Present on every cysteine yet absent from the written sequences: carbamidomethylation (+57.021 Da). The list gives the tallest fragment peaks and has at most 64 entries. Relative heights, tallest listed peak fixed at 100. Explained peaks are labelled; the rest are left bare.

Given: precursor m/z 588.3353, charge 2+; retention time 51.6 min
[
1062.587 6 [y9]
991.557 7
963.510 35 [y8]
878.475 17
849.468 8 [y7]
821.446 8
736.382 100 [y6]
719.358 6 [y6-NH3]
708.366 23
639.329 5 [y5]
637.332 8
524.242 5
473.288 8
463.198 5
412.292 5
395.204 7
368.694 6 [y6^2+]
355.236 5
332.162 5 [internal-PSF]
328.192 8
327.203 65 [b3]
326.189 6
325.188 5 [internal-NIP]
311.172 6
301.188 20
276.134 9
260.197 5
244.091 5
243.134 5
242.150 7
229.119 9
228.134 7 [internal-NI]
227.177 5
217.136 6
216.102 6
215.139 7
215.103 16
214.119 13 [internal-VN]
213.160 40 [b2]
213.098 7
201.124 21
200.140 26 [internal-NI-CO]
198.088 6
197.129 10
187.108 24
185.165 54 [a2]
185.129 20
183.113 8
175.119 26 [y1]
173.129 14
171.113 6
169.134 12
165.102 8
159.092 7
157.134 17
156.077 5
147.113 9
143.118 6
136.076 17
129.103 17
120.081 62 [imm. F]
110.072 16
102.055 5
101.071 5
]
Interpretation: IVNIPSFMVR - confident, 99%
Elemental formula: C54H90N14O13S
Monoisotopic mass: 1174.6533 Da
Precursor mass error: +2.4 ppm
Intensity explained: 50%
Cleavages seen: 6 of 9
Cleavage: one end was not made by the enzyme
Residues whose order the peaks leave open: S6-V9

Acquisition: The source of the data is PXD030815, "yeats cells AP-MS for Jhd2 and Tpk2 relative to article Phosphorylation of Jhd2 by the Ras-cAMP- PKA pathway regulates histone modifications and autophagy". The sample is from Saccharomyces cerevisiae. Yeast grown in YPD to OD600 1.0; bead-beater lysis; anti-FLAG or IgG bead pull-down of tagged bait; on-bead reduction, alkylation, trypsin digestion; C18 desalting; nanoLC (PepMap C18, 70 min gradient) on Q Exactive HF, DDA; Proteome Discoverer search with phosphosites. Sample conditions: material: affinity-purified protein complexes from cell lysate; medium: YPD rich medium; time: grown to OD600 1.0; extract: anti-FLAG or IgG bead affinity purification, on-bead trypsin digest. Protease used: trypsin. Tandem mass spectra were obtained on Q Exactive HF by means of HCD fragmentation.